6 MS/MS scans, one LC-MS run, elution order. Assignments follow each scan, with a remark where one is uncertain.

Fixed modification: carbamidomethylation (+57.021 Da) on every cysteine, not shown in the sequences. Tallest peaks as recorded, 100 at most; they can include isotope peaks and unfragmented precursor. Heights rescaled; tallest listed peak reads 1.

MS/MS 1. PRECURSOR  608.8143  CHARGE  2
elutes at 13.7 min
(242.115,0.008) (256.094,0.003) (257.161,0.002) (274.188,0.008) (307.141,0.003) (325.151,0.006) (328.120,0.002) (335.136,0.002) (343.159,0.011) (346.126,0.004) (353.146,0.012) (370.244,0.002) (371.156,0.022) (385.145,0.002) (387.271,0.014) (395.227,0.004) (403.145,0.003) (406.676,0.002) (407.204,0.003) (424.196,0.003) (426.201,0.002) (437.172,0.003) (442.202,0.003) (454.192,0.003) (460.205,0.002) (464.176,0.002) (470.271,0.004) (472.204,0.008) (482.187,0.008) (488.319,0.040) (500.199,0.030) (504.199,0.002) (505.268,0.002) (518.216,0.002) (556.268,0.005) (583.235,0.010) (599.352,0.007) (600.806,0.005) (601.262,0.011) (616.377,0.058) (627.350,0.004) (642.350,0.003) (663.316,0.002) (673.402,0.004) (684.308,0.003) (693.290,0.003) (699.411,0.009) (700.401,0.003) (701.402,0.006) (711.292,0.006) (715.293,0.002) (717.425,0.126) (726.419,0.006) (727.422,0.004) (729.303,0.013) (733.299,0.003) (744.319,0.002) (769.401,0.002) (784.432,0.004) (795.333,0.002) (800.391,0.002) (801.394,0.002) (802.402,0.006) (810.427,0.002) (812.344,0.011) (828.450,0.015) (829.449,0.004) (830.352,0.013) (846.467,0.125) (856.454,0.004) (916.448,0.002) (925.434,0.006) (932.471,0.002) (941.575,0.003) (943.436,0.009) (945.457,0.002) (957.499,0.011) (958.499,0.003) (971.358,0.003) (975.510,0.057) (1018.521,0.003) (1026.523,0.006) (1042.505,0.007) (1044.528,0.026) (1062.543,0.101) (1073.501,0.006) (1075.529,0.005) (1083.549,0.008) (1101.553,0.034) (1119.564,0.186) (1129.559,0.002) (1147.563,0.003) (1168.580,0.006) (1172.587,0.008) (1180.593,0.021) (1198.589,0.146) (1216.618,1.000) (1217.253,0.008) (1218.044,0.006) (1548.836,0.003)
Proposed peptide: PGSEETQTLVR (confidence 0.99)
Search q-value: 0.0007
Taxon: Mus musculus
Stretches of unproven order: none
Ions assigned: 274.188 y2; 387.271 y3; 488.319 y4; 616.377 y5; 717.425 y6; 846.467 y7; 975.510 y8; 1062.543 y9; 1119.564 y10; 242.115 b3; 371.156 b4; 500.199 b5; 729.303 b7; 830.352 b8; 943.436 b9; 1042.505 b10; 257.161 y2-NH3; 370.244 y3-NH3; 599.352 y5-NH3; 699.411 y6-H2O; 700.401 y6-NH3; 828.450 y7-H2O; 957.499 y8-H2O; 1044.528 y9-H2O; 1101.553 y10-H2O; 353.146 b4-H2O; 482.187 b5-H2O; 583.235 b6-H2O; 711.292 b7-H2O; 812.344 b8-H2O; 925.434 b9-H2O; 343.159 a4; 472.204 a5; 1216.618 precursor; 346.126 SEE internal; 403.145 GSEE internal; 460.205 ETQT internal; 829.449 y7-H2O iso1; 958.499 y8-H2O iso1

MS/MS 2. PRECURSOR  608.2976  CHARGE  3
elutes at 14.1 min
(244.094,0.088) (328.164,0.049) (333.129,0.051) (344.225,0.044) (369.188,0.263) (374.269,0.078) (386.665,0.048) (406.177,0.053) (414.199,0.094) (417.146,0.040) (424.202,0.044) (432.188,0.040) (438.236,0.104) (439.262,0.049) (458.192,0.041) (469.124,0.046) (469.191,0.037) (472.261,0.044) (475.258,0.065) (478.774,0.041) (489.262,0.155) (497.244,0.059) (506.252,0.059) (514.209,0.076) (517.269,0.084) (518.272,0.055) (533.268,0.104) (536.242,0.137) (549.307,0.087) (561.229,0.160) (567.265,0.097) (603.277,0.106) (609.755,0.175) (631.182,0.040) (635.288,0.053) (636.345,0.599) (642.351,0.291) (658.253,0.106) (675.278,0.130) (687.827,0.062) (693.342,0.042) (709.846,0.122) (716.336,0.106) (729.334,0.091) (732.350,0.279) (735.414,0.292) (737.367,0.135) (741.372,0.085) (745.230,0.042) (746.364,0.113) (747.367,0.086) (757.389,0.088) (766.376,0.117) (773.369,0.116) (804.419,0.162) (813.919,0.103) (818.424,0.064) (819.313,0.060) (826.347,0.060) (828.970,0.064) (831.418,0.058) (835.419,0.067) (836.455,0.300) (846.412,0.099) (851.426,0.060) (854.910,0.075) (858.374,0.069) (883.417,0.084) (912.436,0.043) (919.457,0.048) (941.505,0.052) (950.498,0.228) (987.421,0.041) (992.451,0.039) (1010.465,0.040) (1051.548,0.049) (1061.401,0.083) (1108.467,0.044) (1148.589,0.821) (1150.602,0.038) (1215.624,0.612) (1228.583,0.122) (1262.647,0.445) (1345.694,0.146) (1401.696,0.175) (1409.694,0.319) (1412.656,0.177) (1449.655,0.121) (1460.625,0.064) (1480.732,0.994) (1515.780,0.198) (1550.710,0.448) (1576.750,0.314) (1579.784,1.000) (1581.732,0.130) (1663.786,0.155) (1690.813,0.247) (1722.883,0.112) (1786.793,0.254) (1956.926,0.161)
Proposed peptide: NQ[Deamidated]VAM[Oxidation]NPTNTVFDAKR (confidence 0.65) / N[Deamidated]QVAM[Oxidation]NPTNTVFDAKR (confidence 0.35)
Taxon: Mus musculus
Ions assigned for the leading candidate: 636.345 y5; 735.414 y6; 836.455 y7; 950.498 y8; 1051.548 y9; 1148.589 y10; 1262.647 y11; 1409.694 y12; 1480.732 y13; 1579.784 y14; 854.910 y15++; 244.094 b2; 414.199 b4; 561.229 b5; 675.278 b6; 987.421 b9; 1449.655 b13; 517.269 y9-H2O++; 732.350 y13-NH3++; 1515.780 y14-CH4SO; 1690.813 y15-H2O; 846.412 y15-NH3++; 658.253 b6-NH3; 432.188 VAM[Oxidation]N internal

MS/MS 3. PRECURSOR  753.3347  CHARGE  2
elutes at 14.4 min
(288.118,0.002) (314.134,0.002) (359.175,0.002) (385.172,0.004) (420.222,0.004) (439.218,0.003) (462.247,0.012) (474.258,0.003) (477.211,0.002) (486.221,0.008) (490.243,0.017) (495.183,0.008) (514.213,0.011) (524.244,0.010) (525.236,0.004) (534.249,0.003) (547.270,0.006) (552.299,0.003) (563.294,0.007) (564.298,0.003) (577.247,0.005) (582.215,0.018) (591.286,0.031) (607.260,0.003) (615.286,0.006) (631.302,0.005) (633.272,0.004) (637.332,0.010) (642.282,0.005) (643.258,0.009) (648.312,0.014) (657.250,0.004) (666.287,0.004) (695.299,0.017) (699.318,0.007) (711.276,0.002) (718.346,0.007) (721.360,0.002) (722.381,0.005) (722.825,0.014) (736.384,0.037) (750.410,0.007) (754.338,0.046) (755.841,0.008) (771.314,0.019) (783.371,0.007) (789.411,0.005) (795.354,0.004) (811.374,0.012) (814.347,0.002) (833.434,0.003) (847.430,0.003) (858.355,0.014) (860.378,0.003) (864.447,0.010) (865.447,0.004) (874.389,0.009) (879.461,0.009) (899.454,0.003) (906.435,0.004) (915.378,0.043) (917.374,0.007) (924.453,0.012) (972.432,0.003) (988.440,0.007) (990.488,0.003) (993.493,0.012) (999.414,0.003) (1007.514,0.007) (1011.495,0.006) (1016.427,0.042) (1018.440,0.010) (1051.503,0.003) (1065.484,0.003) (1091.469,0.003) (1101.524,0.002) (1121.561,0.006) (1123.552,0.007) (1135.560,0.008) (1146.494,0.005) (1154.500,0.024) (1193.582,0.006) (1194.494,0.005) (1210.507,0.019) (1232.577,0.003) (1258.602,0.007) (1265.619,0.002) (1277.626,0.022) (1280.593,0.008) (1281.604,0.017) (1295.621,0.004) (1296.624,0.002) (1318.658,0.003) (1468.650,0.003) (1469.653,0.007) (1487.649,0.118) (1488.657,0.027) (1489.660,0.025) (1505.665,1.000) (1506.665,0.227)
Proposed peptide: [Glu->pyro-Glu]-ELAGHTGYLSCCR (confidence 0.65) / other (confidence 0.35)
Ions assigned: 495.183 y3; 582.215 y4; 695.299 y5; 858.355 y6; 915.378 y7; 1016.427 y8; 577.247 y9++; 1210.507 y10; 490.243 b5; 591.286 b6; 648.312 b7; 811.374 b8; 924.453 b9; 1011.495 b10; 666.287 b12++; 999.414 y8-NH3; 906.435 b9-H2O; 993.493 b10-H2O; 462.247 a5; 563.294 a6; 1505.665 precursor; 564.298 a6 iso1; 1506.665 precursor iso1

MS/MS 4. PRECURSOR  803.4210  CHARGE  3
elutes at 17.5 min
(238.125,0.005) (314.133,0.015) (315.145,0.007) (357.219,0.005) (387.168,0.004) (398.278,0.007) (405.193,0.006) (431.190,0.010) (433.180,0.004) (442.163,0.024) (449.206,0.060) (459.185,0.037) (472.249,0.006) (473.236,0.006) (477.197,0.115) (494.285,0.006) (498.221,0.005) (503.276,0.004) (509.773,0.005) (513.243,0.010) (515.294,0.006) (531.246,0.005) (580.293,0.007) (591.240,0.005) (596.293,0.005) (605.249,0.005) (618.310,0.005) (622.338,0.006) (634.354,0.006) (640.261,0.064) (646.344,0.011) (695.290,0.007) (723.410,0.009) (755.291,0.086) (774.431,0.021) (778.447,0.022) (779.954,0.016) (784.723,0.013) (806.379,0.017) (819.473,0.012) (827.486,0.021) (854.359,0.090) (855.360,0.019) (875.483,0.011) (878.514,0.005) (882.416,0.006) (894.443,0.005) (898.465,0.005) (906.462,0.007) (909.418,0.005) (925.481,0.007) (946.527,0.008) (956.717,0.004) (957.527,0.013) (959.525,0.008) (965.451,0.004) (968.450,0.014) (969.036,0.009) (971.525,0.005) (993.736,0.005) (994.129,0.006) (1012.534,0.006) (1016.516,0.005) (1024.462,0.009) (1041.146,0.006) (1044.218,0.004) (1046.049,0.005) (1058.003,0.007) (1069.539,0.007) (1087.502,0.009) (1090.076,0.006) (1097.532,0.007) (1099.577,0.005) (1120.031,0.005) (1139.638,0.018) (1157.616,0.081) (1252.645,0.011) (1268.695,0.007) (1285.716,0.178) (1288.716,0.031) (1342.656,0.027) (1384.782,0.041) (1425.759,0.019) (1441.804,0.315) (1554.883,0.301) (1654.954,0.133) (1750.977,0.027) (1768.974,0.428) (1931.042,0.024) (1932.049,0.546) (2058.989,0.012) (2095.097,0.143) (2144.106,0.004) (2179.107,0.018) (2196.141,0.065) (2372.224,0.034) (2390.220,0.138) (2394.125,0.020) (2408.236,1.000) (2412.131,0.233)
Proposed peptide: [Glu->pyro-Glu]-ETTYYDVLGVKPNATQEELKK (confidence 0.60) / other (confidence 0.40)
Ions assigned: 774.431 y6; 875.483 y7; 946.527 y8; 1157.616 y10; 1285.716 y11; 1384.782 y12; 1441.804 y13; 1554.883 y14; 827.486 y15++; 1768.974 y16; 1932.049 y17; 2095.097 y18; 2196.141 y19; 314.133 b3; 477.197 b4; 640.261 b5; 755.291 b6; 854.359 b7; 1024.462 b9; 1268.695 y11-NH3; 634.354 y11-H2O++; 1750.977 y16-H2O; 957.527 y17-H2O++; 2179.107 y19-NH3; 1090.076 y19-NH3++; 459.185 b4-H2O; 449.206 a4; 2408.236 precursor; 398.278 LGVK internal; 442.163 YYD internal; 855.360 b7 iso1

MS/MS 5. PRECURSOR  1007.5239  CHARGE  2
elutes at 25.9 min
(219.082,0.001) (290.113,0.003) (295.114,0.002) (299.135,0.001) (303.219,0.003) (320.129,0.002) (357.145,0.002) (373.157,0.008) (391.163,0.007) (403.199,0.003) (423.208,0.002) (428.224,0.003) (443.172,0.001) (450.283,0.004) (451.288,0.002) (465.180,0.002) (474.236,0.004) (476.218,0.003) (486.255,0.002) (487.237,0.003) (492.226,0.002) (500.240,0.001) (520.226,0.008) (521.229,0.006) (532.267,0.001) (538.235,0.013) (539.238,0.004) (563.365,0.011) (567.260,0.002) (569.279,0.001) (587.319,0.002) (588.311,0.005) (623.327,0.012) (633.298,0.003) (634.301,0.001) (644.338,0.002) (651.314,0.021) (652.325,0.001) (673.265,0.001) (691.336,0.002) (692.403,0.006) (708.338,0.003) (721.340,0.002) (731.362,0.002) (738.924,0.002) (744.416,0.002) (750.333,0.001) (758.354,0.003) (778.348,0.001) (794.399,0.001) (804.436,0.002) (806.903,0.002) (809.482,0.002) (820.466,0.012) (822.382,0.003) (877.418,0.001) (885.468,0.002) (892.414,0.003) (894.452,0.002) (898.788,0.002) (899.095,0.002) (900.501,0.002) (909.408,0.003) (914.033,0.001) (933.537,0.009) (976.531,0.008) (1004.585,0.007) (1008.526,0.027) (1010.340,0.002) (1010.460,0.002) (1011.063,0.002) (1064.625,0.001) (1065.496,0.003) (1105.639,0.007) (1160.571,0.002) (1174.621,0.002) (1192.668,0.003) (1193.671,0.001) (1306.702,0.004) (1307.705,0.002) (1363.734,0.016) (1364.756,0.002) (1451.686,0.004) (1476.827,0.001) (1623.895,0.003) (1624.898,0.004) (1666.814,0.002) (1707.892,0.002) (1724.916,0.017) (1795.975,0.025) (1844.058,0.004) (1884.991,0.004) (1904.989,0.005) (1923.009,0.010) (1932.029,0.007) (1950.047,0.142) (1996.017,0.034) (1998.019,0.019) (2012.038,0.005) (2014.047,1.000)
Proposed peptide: MSATFIGNSTAIQELFKR (confidence 0.55) / M[Oxidation]AATFIGNSTAIQELFKR (confidence 0.25) / MASTFIGNSTAIQELFKR (confidence 0.05)
Ions assigned for the leading candidate: 303.219 y2; 450.283 y3; 563.365 y4; 692.403 y5; 820.466 y6; 933.537 y7; 1004.585 y8; 1105.639 y9; 1192.668 y10; 1306.702 y11; 1363.734 y12; 1476.827 y13; 738.924 y13++; 1623.895 y14; 1724.916 y15; 1795.975 y16; 219.082 b2; 290.113 b3; 391.163 b4; 538.235 b5; 651.314 b6; 708.338 b7; 822.382 b8; 909.408 b9; 1010.460 b10; 1451.686 b14; 1707.892 y15-NH3; 373.157 b4-H2O; 520.226 b5-H2O; 633.298 b6-H2O; 2014.047 precursor; 451.288 y3 iso1; 539.238 b5 iso1; 634.301 b6-H2O iso1; 1193.671 y10 iso1; 1307.705 y11 iso1; 1624.898 y14 iso1

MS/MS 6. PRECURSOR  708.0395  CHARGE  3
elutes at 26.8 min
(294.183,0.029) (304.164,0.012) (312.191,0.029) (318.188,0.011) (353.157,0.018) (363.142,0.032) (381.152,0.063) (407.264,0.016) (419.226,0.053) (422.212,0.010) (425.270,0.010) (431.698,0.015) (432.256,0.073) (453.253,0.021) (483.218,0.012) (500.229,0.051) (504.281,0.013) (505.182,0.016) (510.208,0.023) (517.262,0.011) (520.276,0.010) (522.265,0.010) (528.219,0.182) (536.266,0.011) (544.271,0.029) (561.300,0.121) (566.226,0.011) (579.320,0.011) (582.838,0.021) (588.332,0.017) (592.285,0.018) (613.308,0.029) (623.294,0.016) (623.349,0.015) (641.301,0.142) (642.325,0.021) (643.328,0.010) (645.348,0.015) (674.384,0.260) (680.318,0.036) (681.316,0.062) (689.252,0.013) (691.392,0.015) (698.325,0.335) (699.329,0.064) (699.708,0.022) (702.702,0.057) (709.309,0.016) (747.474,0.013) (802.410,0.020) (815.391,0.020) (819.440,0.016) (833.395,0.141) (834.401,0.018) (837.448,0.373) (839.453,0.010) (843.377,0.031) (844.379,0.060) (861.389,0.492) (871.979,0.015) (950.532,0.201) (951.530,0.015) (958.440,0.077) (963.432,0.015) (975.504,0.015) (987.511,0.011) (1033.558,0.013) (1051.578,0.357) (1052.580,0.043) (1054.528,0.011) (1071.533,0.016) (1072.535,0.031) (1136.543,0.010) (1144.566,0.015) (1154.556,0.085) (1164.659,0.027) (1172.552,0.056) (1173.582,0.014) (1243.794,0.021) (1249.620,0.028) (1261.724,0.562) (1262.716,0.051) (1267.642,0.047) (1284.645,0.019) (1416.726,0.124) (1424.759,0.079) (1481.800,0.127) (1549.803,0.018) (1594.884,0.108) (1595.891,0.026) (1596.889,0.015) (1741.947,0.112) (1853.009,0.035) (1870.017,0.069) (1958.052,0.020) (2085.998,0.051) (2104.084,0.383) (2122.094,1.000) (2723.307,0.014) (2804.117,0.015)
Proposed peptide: [Formyl]-HSQFIGYPITLYLEKER (confidence 0.55) / HS[Formyl]QFIGYPITLYLEKER (confidence 0.25) / other (confidence 0.20)
Ions assigned for the leading candidate: 304.164 y2; 432.256 y3; 561.300 y4; 674.384 y5; 837.448 y6; 419.226 y6++; 950.532 y7; 1051.578 y8; 1164.659 y9; 582.838 y9++; 1261.724 y10; 1481.800 y12; 1594.884 y13; 1741.947 y14; 1870.017 y15; 381.152 b3; 528.219 b4; 641.301 b5; 698.325 b6; 861.389 b7; 958.440 b8; 1071.533 b9; 536.266 b9++; 544.271 y4-NH3; 819.440 y6-H2O; 1033.558 y8-H2O; 363.142 b3-H2O; 510.208 b4-H2O; 623.294 b5-H2O; 680.318 b6-H2O; 843.377 b7-H2O; 1154.556 b10-H2O; 1267.642 b11-H2O; 353.157 a3; 500.229 a4; 613.308 a5; 833.395 a7; 2122.094 precursor; 294.183 PIT-H2O internal; 312.191 PIT internal; 699.329 b6 iso1; 834.401 a7 iso1; 951.530 y7 iso1; 1052.580 y8 iso1; 1595.891 y13 iso1; 1596.889 y13 iso2

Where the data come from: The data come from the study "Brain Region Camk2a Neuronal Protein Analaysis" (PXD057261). Species sampled: Mus musculus. Camk2a+ excitatory neurons in mice were labelled in vivo with a cell-type-specific BONCAT tool (mutant PheRS expressed under Camk2a-Cre), brain regions were dissected, and labelled nascent proteins were enriched and analysed by LC-MS. These runs compare cortex from a BONCAT transgenic mouse with a wild-type background control to identify labelled neuronal proteins. Sample details: extract: BONCAT-labelled protein enrichment (DBCO beads). Digestion of the proteins employed trypsin. Acquisition instrument: timsTOF Pro.